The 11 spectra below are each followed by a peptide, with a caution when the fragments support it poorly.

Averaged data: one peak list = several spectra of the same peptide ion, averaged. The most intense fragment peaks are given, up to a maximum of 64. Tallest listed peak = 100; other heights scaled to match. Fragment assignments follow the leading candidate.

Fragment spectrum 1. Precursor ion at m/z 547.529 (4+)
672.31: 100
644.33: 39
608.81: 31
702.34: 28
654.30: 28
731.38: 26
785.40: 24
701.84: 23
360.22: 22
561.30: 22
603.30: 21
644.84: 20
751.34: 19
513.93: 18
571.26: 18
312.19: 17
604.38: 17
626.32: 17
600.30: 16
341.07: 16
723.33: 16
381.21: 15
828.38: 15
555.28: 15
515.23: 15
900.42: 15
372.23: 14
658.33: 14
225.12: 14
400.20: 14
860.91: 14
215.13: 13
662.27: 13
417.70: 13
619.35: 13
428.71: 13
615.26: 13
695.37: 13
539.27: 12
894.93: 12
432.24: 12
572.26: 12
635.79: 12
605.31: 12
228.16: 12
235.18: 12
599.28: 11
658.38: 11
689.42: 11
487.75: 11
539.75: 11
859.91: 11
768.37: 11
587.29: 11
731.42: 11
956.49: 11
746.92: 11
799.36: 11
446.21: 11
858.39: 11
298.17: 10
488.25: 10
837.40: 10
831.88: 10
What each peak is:
b7 672.31
y12++ 644.33
y11++ 608.81
y13++ isotope 702.34
b7-H2O 654.30
y7 731.38
b8 785.40
y13++ 701.84
y4 360.22
PISASD internal 571.26
b3 312.19
y11-NH3++ 600.30
b4-H2O 381.21
b9 900.42
b6-H2O 539.27
y17++ 894.93
PISASD internal isotope 572.26
y9++ 487.75
y9-H2O 956.49
PIS internal 298.17
y9++ isotope 488.25
Peptide candidates:
1) TPISASDLDAELDKYHAAAAK (prob. 0.90)

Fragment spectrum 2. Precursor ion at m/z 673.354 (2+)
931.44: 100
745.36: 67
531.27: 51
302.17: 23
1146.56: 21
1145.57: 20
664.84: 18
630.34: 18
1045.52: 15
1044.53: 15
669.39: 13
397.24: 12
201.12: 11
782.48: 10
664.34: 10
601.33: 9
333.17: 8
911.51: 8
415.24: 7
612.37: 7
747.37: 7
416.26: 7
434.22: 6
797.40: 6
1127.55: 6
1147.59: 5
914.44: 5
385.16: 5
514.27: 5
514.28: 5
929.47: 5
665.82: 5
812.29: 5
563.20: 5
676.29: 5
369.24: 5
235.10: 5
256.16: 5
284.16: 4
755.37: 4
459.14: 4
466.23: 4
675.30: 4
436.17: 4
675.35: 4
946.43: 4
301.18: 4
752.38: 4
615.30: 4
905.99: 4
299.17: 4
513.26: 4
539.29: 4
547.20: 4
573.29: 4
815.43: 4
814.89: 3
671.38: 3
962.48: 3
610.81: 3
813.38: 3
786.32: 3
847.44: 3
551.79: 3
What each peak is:
y8 931.44
y7 745.36
y5 531.27
b3 302.17
y10 isotope 1146.56
y10 1145.57
precursor-NH3++ 664.84
y6 630.34
y9 isotope 1045.52
y9 1044.53
b4-H2O 397.24
b2 201.12
precursor-H2O++ 664.34
b5 601.33
y3 333.17
b4 415.24
y4 434.22
b7-H2O 797.40
y10-H2O 1127.55
b3-H2O 284.16
y8++ 466.23
y5-H2O 513.26
y10++ 573.29
b7 815.43
Peptide candidates:
1) SLTLWDVPTGEK (prob. 0.99)

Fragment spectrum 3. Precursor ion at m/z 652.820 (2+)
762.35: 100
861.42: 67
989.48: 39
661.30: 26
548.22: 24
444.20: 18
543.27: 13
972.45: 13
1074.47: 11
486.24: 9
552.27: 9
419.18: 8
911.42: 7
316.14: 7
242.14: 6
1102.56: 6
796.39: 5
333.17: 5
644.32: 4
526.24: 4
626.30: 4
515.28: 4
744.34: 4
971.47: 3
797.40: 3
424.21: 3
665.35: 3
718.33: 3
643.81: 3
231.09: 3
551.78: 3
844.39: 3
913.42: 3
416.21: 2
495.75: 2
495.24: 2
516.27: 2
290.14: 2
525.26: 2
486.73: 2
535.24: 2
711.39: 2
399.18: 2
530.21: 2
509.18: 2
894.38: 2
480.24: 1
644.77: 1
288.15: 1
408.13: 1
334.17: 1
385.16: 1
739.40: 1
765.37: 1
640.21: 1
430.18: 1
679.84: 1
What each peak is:
y6 762.35
y7 861.42
y8 989.48
y5 661.30
y4 548.22
b4 444.20
b5 543.27
y8-NH3 972.45
y8-H2O++ 486.24
y3 419.18
b3 316.14
IQ internal 242.14
y9 1102.56
b6 644.32
b5-NH3 526.24
b6-H2O 626.30
a5 515.28
y6-H2O 744.34
y8-H2O 971.47
precursor-H2O++ 643.81
y9++ 551.78
y7-NH3 844.39
a4 416.21
y8++ isotope 495.75
y8++ 495.24
a5 isotope 516.27
y2 290.14
b5-H2O 525.26
y8-NH3++ 486.73
y4-H2O 530.21
a3 288.15
b7-H2O 739.40
Peptide candidates:
1) SDIQVTLEEDR (prob. 0.99)

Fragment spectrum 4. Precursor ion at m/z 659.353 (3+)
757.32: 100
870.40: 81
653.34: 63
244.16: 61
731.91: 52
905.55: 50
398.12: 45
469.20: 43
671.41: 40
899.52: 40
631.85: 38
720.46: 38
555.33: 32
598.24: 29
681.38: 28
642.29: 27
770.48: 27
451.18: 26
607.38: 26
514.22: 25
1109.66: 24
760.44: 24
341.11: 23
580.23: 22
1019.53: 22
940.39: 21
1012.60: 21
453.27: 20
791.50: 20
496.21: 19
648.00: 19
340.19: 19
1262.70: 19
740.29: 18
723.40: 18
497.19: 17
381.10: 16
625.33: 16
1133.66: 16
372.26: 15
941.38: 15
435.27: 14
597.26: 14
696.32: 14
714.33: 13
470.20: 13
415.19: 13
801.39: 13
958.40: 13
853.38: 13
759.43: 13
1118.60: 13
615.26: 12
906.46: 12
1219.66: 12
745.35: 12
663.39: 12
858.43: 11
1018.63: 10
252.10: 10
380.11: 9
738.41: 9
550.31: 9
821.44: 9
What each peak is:
precursor-H2O+++ 653.34
y2 244.16
y13++ 731.91
y8 905.55
b4-NH3 398.12
y11++ 631.85
y6 720.46
b6-NH3 598.24
y12++ 681.38
y5 607.38
b5 514.22
b3-NH3 341.11
b9-H2O 940.39
y8++ 453.27
y7 791.50
b5-H2O 496.21
y11 1262.70
y13-NH3++ 723.40
b5-NH3 497.19
y10 1133.66
b9-NH3 941.38
ALHL internal 435.27
b6-H2O 597.26
b7-H2O 696.32
b7 714.33
b15-H2O++ 801.39
b9 958.40
b6 615.26
b17-H2O++ 906.46
b16-NH3++ 858.43
y9 1018.63
Peptide candidates:
1) QNDGVTVEDINALHLIPK (prob. 0.99)

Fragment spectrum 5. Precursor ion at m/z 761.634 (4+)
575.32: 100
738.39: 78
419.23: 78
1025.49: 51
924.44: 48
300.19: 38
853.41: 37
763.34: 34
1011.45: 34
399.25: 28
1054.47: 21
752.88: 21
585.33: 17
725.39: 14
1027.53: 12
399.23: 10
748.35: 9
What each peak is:
y5 575.32
y6 738.39
y3 419.23
y9 1025.49
y8 924.44
b3 300.19
y7 853.41
b4 399.25
b5 585.33
Peptide candidates:
1) SVLVWDLTNPVHSTPESGVTADYGVPFR (prob. 0.90)

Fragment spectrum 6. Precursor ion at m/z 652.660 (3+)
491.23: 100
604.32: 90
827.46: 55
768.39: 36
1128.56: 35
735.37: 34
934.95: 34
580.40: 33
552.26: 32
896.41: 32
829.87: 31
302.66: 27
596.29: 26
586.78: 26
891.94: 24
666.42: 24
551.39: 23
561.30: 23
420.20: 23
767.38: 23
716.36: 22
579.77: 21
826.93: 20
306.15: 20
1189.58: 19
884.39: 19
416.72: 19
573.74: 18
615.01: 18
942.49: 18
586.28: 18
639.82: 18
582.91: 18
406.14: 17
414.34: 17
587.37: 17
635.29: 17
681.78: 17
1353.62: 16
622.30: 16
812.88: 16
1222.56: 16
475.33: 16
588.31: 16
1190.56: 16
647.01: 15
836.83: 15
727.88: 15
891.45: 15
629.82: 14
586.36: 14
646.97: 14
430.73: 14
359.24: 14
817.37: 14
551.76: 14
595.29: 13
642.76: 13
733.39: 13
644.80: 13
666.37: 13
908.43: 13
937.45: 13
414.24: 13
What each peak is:
y4 491.23
y5 604.32
b8 735.37
y17++ 934.95
y7 896.41
y5++ 302.66
y3 420.20
y6 767.38
y2 306.15
b12 1189.58
b9++ 416.72
b12-H2O++ 586.28
precursor-NH3+++ 646.97
b16-NH3++ 817.37
b12++ 595.29
Peptide candidates:
1) SSGLGPHVPLDEYIANMR (prob. 0.99)

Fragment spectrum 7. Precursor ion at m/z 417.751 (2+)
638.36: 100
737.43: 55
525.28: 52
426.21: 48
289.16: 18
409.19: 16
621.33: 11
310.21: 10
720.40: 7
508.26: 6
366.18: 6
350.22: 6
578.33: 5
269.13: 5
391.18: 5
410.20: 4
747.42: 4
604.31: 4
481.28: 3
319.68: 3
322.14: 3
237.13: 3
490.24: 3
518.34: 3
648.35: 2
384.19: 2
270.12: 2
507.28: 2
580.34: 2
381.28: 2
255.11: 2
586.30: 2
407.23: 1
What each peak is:
y6 638.36
y7 737.43
y5 525.28
y6-NH3 621.33
b3 310.21
y7-NH3 720.40
y5-NH3 508.26
VLH internal 350.22
y6++ 319.68
Peptide candidates:
1) PVLHAAAR (prob. 0.90)

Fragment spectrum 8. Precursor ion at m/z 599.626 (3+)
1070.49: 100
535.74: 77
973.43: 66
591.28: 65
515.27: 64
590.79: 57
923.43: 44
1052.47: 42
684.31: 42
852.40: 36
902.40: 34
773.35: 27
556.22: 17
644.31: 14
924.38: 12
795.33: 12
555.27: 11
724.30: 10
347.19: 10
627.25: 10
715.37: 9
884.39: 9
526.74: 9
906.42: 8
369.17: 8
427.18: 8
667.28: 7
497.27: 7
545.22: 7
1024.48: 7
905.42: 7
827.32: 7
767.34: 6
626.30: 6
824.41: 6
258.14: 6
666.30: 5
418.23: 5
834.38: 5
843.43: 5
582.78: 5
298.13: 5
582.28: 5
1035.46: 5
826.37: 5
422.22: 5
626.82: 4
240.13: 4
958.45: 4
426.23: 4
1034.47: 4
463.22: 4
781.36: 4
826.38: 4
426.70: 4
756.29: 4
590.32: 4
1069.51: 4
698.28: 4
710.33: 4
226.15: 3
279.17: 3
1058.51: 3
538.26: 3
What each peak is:
y15++ 684.31
y7 715.37
y4-NH3 497.27
b5 545.22
y9 843.43
b8 826.37
y9++ 422.22
y14++ 626.82
y9-NH3 826.38
y12 1058.51
Peptide candidates:
1) RADSDPPSGAGAGGSRPNK (prob. 0.90)

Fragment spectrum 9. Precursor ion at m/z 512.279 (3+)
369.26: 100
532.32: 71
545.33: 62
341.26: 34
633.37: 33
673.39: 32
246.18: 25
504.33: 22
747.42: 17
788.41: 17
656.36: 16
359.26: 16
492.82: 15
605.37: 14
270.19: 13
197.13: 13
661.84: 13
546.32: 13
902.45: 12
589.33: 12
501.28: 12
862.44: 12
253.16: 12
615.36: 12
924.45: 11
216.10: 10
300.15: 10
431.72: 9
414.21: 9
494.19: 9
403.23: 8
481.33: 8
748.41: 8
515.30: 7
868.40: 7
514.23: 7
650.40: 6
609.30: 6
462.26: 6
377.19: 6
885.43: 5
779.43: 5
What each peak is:
b3 369.26
b4 532.32
y5 545.33
a3 341.26
b5 633.37
y6 673.39
y2 246.18
a4 504.33
b6 747.42
y7 788.41
y6-NH3 656.36
y3 359.26
a5 605.37
b2 270.19
y5 isotope 546.32
y8 902.45
b7 862.44
b2-NH3 253.16
b5-H2O 615.36
TN internal 216.10
GEI internal 300.15
b7++ 431.72
YTND internal 494.19
b6 isotope 748.41
b4-NH3 515.30
y8-NH3 885.43
Peptide candidates:
1) RLVYTNDQGEIVK (prob. 0.99)

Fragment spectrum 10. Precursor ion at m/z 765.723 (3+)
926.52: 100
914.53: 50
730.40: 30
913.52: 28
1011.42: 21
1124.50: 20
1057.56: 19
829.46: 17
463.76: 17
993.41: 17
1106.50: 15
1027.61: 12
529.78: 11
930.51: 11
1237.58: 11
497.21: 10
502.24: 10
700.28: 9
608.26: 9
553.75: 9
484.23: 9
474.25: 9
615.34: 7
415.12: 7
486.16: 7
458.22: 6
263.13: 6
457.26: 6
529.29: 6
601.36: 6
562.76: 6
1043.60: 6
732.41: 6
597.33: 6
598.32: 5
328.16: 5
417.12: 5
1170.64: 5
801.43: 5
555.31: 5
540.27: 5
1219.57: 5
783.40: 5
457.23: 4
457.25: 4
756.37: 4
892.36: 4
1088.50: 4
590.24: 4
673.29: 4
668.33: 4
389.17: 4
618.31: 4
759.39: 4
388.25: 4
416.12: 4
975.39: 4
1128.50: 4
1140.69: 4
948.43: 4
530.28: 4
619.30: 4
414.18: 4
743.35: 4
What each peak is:
b11 1011.42
b12 1124.50
b11-H2O 993.41
b12-H2O 1106.50
y9++ 529.78
b13 1237.58
b6 608.26
b13-H2O 1219.57
b10-H2O 892.36
b6-H2O 590.24
y5 618.31
y3 388.25
y9++ isotope 530.28
Peptide candidates:
1) TGYSAQGTGSTLIMPVLDN[Deamidated]QLK (prob. 0.55)
2) TGYSAQ[Deamidated]GTGSTLIMPVLDNQLK (prob. 0.30)
3) other (prob. 0.15)
The peaks do not settle the modification site.

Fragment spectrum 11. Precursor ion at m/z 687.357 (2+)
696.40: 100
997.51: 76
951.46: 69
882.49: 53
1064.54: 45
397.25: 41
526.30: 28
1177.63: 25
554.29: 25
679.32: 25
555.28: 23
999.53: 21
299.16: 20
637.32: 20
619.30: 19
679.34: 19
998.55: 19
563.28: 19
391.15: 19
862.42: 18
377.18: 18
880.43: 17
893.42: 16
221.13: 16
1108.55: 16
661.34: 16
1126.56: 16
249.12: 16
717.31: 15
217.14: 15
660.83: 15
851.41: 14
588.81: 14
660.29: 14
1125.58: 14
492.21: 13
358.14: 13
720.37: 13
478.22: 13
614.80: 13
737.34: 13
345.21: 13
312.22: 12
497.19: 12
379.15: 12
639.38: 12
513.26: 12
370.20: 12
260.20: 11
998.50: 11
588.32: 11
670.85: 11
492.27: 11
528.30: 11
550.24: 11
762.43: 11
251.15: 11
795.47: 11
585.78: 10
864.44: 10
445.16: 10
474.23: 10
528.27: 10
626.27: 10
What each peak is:
y6 696.40
y9 997.51
y8 882.49
y3 397.25
y4 526.30
y10-H2O++ 554.29
y10++ 563.28
FQD internal 391.15
b3 377.18
a2 221.13
y10-NH3 1108.55
b2 249.12
b7-H2O 717.31
b6-H2O 660.29
y10 1125.58
b4 492.21
y5 639.38
y2 260.20
y9 isotope 998.50
y7 795.47
Peptide candidates:
1) TFQDSVGIEHLK (prob. 0.99)

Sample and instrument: The sample was prepared from Zea mays. Fragmentation: CID.